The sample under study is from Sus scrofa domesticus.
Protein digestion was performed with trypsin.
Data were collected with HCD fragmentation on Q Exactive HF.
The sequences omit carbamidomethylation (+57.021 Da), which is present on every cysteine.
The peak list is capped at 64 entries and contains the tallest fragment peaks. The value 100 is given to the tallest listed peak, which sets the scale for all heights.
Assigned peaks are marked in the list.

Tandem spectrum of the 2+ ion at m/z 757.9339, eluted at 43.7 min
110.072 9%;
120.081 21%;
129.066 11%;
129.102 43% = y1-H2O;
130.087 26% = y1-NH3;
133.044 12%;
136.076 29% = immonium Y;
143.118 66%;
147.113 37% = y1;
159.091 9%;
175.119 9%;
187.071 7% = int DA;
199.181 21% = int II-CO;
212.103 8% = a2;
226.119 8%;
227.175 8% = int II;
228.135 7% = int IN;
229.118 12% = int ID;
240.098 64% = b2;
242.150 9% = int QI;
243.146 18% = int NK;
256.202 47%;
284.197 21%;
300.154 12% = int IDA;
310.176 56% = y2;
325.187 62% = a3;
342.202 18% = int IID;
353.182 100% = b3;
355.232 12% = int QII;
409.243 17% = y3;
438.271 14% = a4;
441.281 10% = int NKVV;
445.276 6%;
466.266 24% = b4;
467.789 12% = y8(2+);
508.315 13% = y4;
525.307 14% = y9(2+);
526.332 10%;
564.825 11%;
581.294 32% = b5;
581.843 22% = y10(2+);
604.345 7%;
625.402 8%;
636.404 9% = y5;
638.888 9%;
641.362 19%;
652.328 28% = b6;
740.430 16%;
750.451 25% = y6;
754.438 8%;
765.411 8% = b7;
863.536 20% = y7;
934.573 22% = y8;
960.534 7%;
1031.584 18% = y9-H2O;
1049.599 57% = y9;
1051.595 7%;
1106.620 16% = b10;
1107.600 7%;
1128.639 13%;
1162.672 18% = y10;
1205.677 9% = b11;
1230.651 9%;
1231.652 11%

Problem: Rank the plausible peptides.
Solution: [Gln->pyro-Glu]-QQIIDAINKVVYK
How sure: 99%